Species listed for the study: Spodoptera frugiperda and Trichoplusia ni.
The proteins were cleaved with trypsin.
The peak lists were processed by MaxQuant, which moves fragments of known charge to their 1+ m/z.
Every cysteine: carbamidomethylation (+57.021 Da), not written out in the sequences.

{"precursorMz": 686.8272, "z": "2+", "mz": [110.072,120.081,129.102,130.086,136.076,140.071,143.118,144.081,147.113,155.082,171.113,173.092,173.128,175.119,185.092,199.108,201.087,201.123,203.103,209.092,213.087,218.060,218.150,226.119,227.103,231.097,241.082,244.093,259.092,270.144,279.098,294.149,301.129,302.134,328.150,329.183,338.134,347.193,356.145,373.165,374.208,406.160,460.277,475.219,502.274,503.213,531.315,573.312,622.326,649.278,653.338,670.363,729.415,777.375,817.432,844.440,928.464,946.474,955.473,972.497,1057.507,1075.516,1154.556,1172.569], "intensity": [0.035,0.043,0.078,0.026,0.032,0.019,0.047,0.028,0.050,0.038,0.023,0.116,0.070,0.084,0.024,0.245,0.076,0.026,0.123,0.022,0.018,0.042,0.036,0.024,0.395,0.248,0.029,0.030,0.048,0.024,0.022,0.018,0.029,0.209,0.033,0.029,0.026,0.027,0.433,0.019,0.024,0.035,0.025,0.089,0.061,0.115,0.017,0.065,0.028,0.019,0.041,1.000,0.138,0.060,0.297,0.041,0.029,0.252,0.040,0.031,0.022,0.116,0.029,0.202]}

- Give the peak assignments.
  175.119 is y1+; 502.274 is y5+; 573.312 is y6+; 670.363 is y7+; 817.432 is y8+; 946.474 is y9+; 1075.516 is y10+; 1172.569 is y11+; 201.087 is b2+; 653.338 is y7-NH3+; 928.464 is y9-H2O+; 1057.507 is y10-H2O+; 1154.556 is y11-H2O+; 173.092 is a2+; 270.144 is a3+; 199.108 is int(EP-CO); 209.092 is int(EP-H2O); 226.119 is int(PAG); 227.103 is int(EP); 231.097 is int(EE-CO); 241.082 is int(EE-H2O); 259.092 is int(EE); 338.134 is int(EPE-H2O); 356.145 is int(EPE); 406.160 is int(EEF); 503.213 is int(PEEF); 120.081 is imm F

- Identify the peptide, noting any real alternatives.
  AEPEEFPAGAAQR
Match confidence: 99%

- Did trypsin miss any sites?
  There are none.

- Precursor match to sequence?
  From the calculated m/z, 686.8282, an error of -1.5 ppm follows.